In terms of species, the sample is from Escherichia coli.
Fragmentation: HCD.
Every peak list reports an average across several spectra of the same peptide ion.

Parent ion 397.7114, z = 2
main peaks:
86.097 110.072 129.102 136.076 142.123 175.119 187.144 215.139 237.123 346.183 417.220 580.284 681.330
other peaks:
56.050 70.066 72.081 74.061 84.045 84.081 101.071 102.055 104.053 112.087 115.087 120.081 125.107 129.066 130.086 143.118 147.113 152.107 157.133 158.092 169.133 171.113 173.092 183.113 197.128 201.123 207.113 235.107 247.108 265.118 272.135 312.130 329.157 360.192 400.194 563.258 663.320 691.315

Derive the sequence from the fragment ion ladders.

Given a precursor m/z of 397.7114 and a charge of 2+, the neutral mass equals 793.408 Da.

y series, C-terminal residue first, counted from water plus a proton (19.018):
y1 175.119: +156.101 = R
y3 346.183: +171.064 = a mass that would fit G + N
y4 417.220: +71.037 = A
y5 580.284: +163.064 = Y
y6 681.330: +101.046 = T
Last y ion to whole peptide (MH+): 113.09 = L/I

So far the sequence reads LTYA<gap 171.064>R, with masses in place of the unread parts. Any L could be I.

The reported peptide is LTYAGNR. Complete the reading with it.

171.064: GN, 171.064 by calculation
Calculated mass 793.408 Da; observed 793.408 Da.

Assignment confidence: very high
Ions assigned:
imm. T: 74.06
imm. L/I: 86.10
int(AG-28): 101.07
imm. R-17: 112.09
int(AG): 129.07
imm. Y: 136.08
y1-17: 158.09
y1: 175.12
a2: 187.14
b2-18: 197.13
int(YA-28): 207.11
b2: 215.14
int(YA): 235.11
int(TY-28): 237.12
int(TY-18): 247.11
int(TY): 265.12
y2-17: 272.14
y3-17: 329.16
y3: 346.18
b3-18: 360.19
y4-17: 400.19
y4: 417.22
y5-17: 563.26
y5: 580.28
y6-18: 663.32
y6: 681.33